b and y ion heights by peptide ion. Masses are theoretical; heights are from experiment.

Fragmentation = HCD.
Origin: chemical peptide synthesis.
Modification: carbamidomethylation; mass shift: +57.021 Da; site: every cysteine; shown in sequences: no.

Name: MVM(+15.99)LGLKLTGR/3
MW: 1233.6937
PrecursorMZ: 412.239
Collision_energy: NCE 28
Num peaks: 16
175.119 30 y1
231.116 130 b2
232.140 30 y2
287.687 60 y5^2
333.188 190 y3
372.740 130 y7^2
378.152 50 b3
429.282 240 y8^2
446.272 310 y4
502.800 999 y9^2
548.257 30 b5
552.334 929 y10^2
574.367 160 y5
687.451 50 y6
744.473 220 y7
857.557 150 y8

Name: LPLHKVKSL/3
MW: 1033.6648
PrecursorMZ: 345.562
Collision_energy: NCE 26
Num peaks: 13
110.071 60 imm(H)
132.102 20 y1
211.144 90 b2
219.134 80 y2
347.229 80 y3
356.229 300 y6^2
412.771 160 y7^2
446.297 60 y4
452.292 90 b8^2
461.298 999 y8^2
574.392 120 y5
711.451 230 y6
824.535 40 y7

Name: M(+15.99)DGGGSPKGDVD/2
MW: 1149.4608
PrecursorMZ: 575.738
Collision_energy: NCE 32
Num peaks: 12
134.045 410 y1
233.113 200 y2
263.070 999 b2
320.091 150 b3
459.685 280 b10^2
521.166 130 b6
630.309 899 y6
774.363 300 y8
831.384 310 y9
888.406 959 y10
918.362 330 b10
1003.433 400 y11

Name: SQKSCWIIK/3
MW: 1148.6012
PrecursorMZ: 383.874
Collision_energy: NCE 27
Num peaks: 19
147.113 999 y1
187.144 31 y3^2
216.098 224 b2
260.197 795 y2
280.184 20 y4^2
296.131 20 b5^2
344.193 41 b3
360.199 20 y5^2
373.281 438 y3
389.171 61 b6^2
431.225 51 b4
467.763 560 y7^2
531.792 20 y8^2
559.360 265 y4
591.255 112 b5
719.391 102 y5
777.335 112 b6
806.423 377 y6
890.419 31 b7